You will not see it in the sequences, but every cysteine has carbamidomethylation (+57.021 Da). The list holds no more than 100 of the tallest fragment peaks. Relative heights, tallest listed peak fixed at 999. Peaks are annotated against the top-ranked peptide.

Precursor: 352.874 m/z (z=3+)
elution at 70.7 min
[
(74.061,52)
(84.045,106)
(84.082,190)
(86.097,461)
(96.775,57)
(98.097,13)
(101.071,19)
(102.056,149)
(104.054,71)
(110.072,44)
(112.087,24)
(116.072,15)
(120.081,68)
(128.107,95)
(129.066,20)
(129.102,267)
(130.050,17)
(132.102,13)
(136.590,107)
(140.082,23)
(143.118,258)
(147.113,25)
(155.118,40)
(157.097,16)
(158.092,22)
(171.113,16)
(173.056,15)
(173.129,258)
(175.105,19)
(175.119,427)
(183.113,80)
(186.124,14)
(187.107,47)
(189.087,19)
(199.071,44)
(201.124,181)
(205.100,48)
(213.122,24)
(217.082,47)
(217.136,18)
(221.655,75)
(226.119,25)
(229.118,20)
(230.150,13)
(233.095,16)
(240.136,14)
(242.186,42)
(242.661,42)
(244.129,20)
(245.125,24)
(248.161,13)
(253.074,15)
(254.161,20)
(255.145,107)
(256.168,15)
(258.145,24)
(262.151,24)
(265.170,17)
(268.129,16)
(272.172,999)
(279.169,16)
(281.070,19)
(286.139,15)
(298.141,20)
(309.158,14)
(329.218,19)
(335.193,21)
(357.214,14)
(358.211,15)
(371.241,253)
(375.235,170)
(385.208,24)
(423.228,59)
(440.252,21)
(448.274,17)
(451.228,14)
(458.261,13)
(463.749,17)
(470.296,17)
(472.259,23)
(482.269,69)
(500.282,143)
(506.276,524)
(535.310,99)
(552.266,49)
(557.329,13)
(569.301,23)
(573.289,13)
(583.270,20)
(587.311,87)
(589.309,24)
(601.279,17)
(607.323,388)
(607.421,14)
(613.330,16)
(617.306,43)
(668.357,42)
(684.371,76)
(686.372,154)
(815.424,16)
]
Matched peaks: 175.119: y1 +R | 272.172: y2 +P | 136.590: y2++ | 371.241: y3 +V | 186.124: y3++ | 500.282: y4 +E | 587.311: y5 +S | 815.424: y7 +EV | 472.259: y8++ +K | 242.186: b2 +LK | 470.296: b4 +EV | 557.329: b5 +S | 279.169: b5++ | 686.372: b6 +E | 158.092: y1-NH3 | 254.161: y2-H2O | 255.145: y2-NH3 | 482.269: y4-H2O | 569.301: y5-H2O | 463.749: y8-NH3++ | 668.357: b6-H2O | 187.107: internal VS | 189.087: internal SE-CO | 199.071: internal SE-H2O | 201.124: internal EV-CO | 217.082: internal SE | 229.118: internal EV | 230.150: internal KE-CO | 240.136: internal KE-H2O | 258.145: internal KE | 357.214: internal KEV | 84.045: E-H2O immonium | 84.082: K-NH3 immonium | 86.097: L/I immonium | 102.056: E immonium | 112.087: R-NH3 immonium
Leading candidate: LKEVSEVPR
Certainty: 99%
Not ruled out: none
Mods: none | Calculated monoisotopic mass: 1055.5975 Da | Share of listed intensity explained: 52% | Peptide ends: one end was not made by the enzyme | Order not fixed by the main ion series: E3-V4

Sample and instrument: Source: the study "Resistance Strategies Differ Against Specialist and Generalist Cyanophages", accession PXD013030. Sample details: organism: Synechococcus; treatment: cyanophage infection. Cleaved with trypsin. The peptide ions were fragmented by HCD; the mass spectrometer was Q Exactive.